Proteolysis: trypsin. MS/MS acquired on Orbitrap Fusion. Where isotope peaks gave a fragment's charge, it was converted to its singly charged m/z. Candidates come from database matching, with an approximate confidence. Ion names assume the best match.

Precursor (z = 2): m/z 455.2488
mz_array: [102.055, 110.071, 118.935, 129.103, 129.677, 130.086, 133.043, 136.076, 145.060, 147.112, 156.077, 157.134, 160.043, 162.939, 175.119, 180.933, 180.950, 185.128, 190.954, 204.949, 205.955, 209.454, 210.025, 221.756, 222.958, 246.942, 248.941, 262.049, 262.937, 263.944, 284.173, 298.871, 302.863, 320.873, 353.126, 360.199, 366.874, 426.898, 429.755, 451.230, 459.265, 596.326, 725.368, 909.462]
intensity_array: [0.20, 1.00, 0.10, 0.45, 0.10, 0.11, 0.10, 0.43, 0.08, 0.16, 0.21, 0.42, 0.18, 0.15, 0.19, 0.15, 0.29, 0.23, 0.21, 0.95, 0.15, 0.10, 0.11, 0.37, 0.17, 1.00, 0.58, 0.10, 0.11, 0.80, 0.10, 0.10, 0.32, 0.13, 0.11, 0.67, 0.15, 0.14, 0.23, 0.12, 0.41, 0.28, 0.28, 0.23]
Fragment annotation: 175.119 -> y1+ +R, 360.199 -> y4+ +GAG, 459.265 -> y5+ +V, 596.326 -> y6+ +H, 725.368 -> y7+ +E, 185.128 -> b2+ +AL, 451.230 -> b4+ +EH, 157.134 -> a2+, 102.055 -> imm E, 110.071 -> imm H
Possible peptides:
  ALEHVGAGR, near certain
Modifications: none; Calculated monoisotopic mass: 908.4828 Da; Mass error: +0.3 ppm; Share of listed intensity explained: 30%; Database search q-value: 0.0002